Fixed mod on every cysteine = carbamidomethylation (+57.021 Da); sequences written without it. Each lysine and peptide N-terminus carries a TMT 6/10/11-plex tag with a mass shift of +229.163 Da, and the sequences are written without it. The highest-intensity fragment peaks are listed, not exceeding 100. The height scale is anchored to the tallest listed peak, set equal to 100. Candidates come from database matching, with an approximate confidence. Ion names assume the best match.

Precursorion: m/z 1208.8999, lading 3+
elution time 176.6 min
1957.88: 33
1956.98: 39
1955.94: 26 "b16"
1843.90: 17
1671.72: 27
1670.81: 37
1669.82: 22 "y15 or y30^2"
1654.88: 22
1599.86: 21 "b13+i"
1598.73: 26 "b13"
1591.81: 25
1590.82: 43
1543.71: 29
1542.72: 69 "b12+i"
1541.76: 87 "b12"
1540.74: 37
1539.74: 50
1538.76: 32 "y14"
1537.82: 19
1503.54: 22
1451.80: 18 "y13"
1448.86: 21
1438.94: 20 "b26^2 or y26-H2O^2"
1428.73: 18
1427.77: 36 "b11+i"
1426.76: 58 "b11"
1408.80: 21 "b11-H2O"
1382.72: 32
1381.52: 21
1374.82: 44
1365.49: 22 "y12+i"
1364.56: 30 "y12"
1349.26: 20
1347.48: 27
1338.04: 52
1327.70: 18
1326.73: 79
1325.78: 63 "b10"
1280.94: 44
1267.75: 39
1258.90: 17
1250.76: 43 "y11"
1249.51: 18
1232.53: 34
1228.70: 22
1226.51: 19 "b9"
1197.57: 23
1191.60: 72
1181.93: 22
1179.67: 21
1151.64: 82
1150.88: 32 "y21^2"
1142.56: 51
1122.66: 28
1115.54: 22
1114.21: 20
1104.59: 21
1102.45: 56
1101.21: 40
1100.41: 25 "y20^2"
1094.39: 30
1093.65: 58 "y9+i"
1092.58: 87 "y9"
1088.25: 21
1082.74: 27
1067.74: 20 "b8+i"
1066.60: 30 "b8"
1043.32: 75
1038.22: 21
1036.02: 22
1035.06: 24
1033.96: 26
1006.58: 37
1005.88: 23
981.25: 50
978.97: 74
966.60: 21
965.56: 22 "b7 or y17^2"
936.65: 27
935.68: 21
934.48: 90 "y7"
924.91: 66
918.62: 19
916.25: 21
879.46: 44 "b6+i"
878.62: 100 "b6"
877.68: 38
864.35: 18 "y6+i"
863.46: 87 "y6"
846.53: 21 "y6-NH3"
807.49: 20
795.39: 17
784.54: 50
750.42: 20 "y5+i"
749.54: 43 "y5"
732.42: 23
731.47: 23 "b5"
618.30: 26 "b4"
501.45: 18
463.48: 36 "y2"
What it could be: {"GSDELFSTCVTN[Deamidated]GPFIMSSNSASAANGNDSK": 0.85, "something else": 0.15}
Monoisotopic mass: 3623.6762 Da
Precursor mass error: +0.5 ppm
Backbone bonds with an ion: 19 of 30
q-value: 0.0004
From protein: Polypyrimidine tract-binding protein 1 (PTBP1, P26599)
Organism: Homo sapiens
Precursor neutral mass: 3623.678 Da
Order not fixed by the main ion series: G1-E4, S7-T8, P14-I16, S21-A22, S23-A24, G27-D29, S30-K31

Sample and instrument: Sample: Homo sapiens. Experimental condition: run type: fraction series; strain: Jurkat; material: cells; health: T-cell acute lymphoblastic leukemia cell line; time: 4 hours; tmt channels: vehicle (DMSO) x3, ALV1 1 µM, ALV2 1 µM; fraction: 22. Digestion enzyme: trypsin. Fragment spectra were generated by CID and measured on Orbitrap Fusion Lumos. Fragment tolerance: 0.5 m/z.